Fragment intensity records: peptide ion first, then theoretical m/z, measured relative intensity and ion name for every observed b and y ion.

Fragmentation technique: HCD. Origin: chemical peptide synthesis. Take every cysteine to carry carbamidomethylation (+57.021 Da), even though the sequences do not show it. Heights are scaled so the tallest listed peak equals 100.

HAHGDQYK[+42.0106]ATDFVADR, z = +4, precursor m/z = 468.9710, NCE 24
175.119 13 y1
181.095 3 y3^2+
209.103 3 b2
230.629 6 y4^2+
259.609 4 b5^2+
290.146 8 y2
304.164 4 y5^2+
323.638 6 b6^2+
327.151 11 b8^3+
350.830 3 b9^3+
361.183 100 y3
384.512 10 b10^3+
405.170 7 b7^2+
422.855 5 b11^3+
460.251 56 y4
490.223 60 b8^2+
518.211 3 b5
525.741 35 b9^2+
576.265 9 b10^2+
607.320 27 y5
633.779 67 b11^2+
646.269 3 b6
707.313 11 b12^2+
722.347 18 y6
809.333 7 b7
823.394 6 y7
894.432 2 y8
979.438 3 b8
1266.550 1 b11

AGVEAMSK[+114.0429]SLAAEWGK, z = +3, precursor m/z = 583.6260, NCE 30
129.066 8 b2
147.113 9 y1
204.134 22 y2
228.134 22 b3
357.177 16 b4
390.214 36 y3
428.214 10 b5
519.256 20 y4
552.296 11 y9^2+
559.254 7 b6
590.293 44 y5
595.812 21 y10^2+
646.286 3 b7
661.330 100 y6
696.851 17 y12^2+
761.372 12 y13^2+
774.414 25 y7
810.906 3 y14^2+
839.417 5 y15^2+
861.446 44 y8
888.424 2 b8
975.456 6 b9
1088.541 2 b10
1103.584 5 y9
1190.616 10 y10
1321.657 2 y11

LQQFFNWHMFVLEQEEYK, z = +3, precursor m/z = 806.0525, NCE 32
147.113 28 y1
242.150 100 b2
310.176 64 y2
370.208 21 b3
439.219 18 y3
517.277 4 b4
568.261 21 y4
696.320 24 y5
726.845 24 y11^2+
819.885 9 y12^2+
825.362 36 y6
876.906 11 y13^2+
938.447 48 y7
950.440 16 y14^2+
964.468 4 b7
1023.975 14 y15^2+
1037.515 32 y8
1088.004 7 y16^2+
1184.583 53 y9
1315.624 49 y10
1452.683 29 y11
1638.762 6 y12
1752.805 5 y13

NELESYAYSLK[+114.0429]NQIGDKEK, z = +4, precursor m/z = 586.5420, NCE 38
147.113 39 y1
244.093 47 b2
276.155 24 y2
357.177 26 b3
404.250 46 y3
466.246 9 y8^2+
576.299 100 y5
587.315 40 y9^2+
643.857 19 y10^2+
687.373 47 y11^2+
689.383 31 y6
768.904 28 y12^2+
804.423 24 y13^2+
817.441 12 y7
931.484 47 y8
1173.622 18 y9
1373.738 11 y11

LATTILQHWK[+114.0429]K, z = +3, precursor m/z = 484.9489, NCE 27
147.113 4 y1
185.128 24 b2
286.176 2 b3
356.698 2 y4^2+
387.224 1 b4
389.251 5 y2
420.727 1 y5^2+
477.269 9 y6^2+
533.811 16 y7^2+
575.330 10 y3
584.335 23 y8^2+
634.859 100 y9^2+
670.378 48 y10^2+
712.389 9 y4
840.448 6 y5
953.532 7 y6
1066.616 2 y7

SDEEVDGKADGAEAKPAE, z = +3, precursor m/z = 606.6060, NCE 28
148.060 7 y1
203.066 80 b2
219.098 5 y2
316.150 91 y3
322.666 1 y6^2+
332.109 42 b3
444.245 12 y4
461.151 35 b4
515.282 23 y5
543.775 6 y11^2+
552.228 1 b11^2+
560.220 6 b5
572.286 49 y12^2+
629.799 100 y13^2+
644.325 22 y6
675.247 2 b6
679.333 88 y14^2+
715.362 6 y7
743.855 53 y15^2+
772.384 14 y8
800.360 3 b16^2+
808.376 40 y16^2+
865.889 6 y17^2+
887.411 10 y9
931.400 2 b9
958.448 15 y10
1046.427 2 b10
1103.449 2 b11
1143.564 2 y12
1174.486 1 b12
1258.591 1 y13

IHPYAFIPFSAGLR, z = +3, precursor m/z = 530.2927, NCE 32
175.119 4 y1
251.150 14 b2
252.150 2 y5^2+
345.224 6 y3
348.203 1 b3
374.211 45 y7^2+
416.262 8 y4
503.294 52 y5
504.287 10 y9^2+
511.266 2 b4
582.303 17 b5
650.362 38 y6
729.372 54 b6
747.415 100 y7
842.456 16 b7
860.499 1 y8

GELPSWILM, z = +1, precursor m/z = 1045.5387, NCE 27
187.071 4 b2
263.142 7 y2
397.208 6 b4
562.306 6 y4
670.320 78 b6
746.391 71 y6
783.404 100 b7
859.475 15 y7
896.488 24 b8

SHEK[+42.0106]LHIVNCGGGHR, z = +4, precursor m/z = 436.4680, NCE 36
156.593 15 y2^2+
175.119 43 y1
185.103 11 y3^2+
213.614 13 y4^2+
225.098 51 b2
242.125 6 y5^2+
312.178 18 y2
322.140 4 y6^2+
354.141 11 b3
369.199 30 y3
387.698 100 b6^2+
426.221 71 y4
444.240 38 b7^2+
483.242 58 y5
493.775 23 b8^2+
524.246 20 b4
550.796 21 b9^2+
637.330 23 b5
643.273 12 y6
757.316 12 y7
774.389 28 b6
856.384 5 y8
887.473 4 b7

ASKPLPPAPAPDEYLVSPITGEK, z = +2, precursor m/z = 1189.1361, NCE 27
384.224 2 b4
434.225 7 y4
497.308 15 b5
594.361 4 b6
644.361 15 y6
731.393 13 y7
762.451 7 b8
930.541 2 b10
940.986 100 y18^2+
1046.054 17 y20^2+
1110.102 9 y21^2+
1142.620 4 b12
1235.652 4 y11
1447.731 6 y13
1615.821 13 y15
1646.879 7 b16
1686.859 2 y16
1733.911 6 b17
1783.911 6 y17
1880.964 20 y18